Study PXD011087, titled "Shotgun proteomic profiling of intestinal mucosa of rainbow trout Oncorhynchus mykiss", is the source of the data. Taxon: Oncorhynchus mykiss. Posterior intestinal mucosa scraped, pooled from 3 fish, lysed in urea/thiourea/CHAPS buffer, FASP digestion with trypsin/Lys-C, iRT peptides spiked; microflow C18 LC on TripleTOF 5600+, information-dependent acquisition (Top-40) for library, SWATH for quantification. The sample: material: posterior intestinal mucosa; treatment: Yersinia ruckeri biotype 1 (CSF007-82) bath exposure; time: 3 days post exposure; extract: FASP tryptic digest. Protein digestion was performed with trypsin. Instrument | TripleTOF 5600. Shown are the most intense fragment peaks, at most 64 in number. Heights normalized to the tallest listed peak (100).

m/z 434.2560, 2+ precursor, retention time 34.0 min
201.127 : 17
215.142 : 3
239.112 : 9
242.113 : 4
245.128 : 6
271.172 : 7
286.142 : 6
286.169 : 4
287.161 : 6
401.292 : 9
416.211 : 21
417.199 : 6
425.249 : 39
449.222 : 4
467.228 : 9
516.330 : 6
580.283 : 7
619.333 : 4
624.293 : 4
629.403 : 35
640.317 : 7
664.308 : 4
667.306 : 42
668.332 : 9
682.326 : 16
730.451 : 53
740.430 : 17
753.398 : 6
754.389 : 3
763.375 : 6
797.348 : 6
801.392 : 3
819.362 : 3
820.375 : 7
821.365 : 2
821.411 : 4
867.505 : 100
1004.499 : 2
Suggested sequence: HTLDIIR (moderate, 80%)
Observed mass: 866.497 Da
Peaks accounted for: 401.292 -> y3 | 425.249 -> prec-18^2 | 449.222 -> b4-18 | 467.228 -> b4 | 629.403 -> y5 | 730.451 -> y6